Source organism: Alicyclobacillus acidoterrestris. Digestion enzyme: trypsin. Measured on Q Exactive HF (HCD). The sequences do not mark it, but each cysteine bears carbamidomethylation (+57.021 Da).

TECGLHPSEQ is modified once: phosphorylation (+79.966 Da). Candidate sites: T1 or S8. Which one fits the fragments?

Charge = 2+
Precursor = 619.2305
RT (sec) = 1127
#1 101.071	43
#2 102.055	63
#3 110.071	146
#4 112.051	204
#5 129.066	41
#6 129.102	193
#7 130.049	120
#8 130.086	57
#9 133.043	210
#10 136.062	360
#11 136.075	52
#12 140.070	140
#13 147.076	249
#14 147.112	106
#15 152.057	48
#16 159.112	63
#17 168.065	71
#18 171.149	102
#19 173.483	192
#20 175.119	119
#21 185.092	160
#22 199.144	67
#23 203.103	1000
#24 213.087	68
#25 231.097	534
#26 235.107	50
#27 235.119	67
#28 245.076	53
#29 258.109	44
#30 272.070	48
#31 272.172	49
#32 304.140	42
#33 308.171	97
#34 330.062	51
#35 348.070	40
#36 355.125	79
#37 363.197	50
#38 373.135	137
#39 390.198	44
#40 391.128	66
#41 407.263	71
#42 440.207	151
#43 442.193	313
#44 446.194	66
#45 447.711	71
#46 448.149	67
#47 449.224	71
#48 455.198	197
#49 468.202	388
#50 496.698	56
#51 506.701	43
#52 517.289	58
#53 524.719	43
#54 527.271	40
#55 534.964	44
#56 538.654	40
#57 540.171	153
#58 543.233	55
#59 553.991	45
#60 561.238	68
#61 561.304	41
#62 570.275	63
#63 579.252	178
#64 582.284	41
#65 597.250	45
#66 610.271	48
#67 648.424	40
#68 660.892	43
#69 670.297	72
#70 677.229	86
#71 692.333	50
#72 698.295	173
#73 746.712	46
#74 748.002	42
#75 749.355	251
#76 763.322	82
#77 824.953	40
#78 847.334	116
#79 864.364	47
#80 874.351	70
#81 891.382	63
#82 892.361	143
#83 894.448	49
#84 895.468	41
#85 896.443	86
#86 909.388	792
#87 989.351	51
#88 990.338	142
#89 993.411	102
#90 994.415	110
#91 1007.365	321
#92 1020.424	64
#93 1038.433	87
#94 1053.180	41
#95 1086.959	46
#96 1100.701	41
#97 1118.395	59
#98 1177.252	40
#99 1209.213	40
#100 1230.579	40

There is a fit between b2 at 231.097, b6 at 698.295 and y8 at 1007.365 and S8, and none between b2 at 231.097, b6 at 698.295 and y8 at 1007.365 and T1. The modification resides on S8; written in full, TECGLHPS[+79.9663]EQ.

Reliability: 99%
Fragment matches: 203.103 is a2 | 909.388 is y8-H3PO4 | 231.097 is b2 | 468.202 is int CGLH | 1007.365 is y8 | 442.193 is y4-H3PO4 | 749.355 is y7-H3PO4 | 147.076 is y1 | 133.043 is imm C(cam) | 455.198 is y8-H3PO4²⁺ | 579.252 is y5-H3PO4 | 698.295 is b6 | 540.171 is y4 | 110.071 is imm H | 990.338 is y8-NH3 | 130.049 is y1-NH3 | 847.334 is y7 | 994.415 is b9-H3PO4+i | 993.411 is b9-H3PO4 | 308.171 is int GLH | 1038.433 is y9-H3PO4 | 677.229 is y5 | 670.297 is a6 | 213.087 is b2-H2O | 561.238 is b5 | 448.149 is b4 | 235.119 is int HP | 391.128 is b3 | 102.055 is imm E | 1118.395 is y9-H2O | 989.351 is y8-H2O | 692.333 is y6-H3PO4 | 864.364 is b8-H3PO4 | 258.109 is y2-H2O | 101.071 is imm Q | 129.066 is y1-H2O